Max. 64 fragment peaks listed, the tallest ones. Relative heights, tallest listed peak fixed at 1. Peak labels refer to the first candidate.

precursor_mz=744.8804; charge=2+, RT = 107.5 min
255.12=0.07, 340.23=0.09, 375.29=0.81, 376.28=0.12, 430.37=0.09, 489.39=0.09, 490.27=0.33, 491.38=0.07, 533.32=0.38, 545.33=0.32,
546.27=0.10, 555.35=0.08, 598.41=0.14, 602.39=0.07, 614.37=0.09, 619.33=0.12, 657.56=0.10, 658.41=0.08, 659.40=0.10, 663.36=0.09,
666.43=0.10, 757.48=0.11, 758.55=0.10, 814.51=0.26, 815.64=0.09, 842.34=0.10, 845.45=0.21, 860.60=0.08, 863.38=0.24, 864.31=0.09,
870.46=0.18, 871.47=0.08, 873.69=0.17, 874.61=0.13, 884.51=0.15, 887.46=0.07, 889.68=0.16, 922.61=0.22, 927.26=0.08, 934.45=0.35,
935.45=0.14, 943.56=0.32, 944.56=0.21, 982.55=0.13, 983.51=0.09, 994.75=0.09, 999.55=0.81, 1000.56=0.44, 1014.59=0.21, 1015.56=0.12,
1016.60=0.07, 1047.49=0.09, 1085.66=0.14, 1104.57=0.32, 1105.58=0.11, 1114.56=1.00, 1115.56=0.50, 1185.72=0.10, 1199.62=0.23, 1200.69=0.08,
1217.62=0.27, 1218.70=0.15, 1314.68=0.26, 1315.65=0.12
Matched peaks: 375.29 y3, 490.27 y4, 619.33 y5, 863.38 y7, 934.45 y8, 1047.49 y9, 1104.57 y10, 1217.62 y11, 555.35 b5, 757.48 b7, 870.46 b8, 999.55 b9, 1114.56 b10, 1185.72 b11, 1314.68 b12, 602.39 y5-NH3, 1199.62 y11-H2O, 255.12 b2-NH3, 982.55 b9-NH3, 598.41 a6, 376.28 y3 M+1, 491.38 y4 M+1, 864.31 y7 M+1, 871.47 b8 M+1, 935.45 y8 M+1, 983.51 b9-NH3 M+1, 1000.56 b9 M+1, 1105.58 y10 M+1, 1115.56 b10 M+1, 1200.69 y11-H2O M+1, 1218.70 y11 M+1, 1315.65 b12 M+1
Assignment: DRIGLAMIEDAER
Confidence: confident
Molecular formula: C61H105N19O22S
Calculated monoisotopic mass: 1487.7402 Da
Precursor mass error: +4.0 ppm
Backbone bonds with an ion: 11 of 12
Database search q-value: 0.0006
Order taken from the database: D1-R2

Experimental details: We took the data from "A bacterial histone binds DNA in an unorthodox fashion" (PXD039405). Sample details: organism: Bdellovibrio bacteriovorus; material: cells; extract: sucrose gradient top fraction (soluble cytosolic proteins); method: LTQ Orbitrap Velos, CID, 120 min stepped gradient. The proteins had been digested by trypsin. Fragmentation | CID. MS2 resolution: low (0.5 m/z tolerance).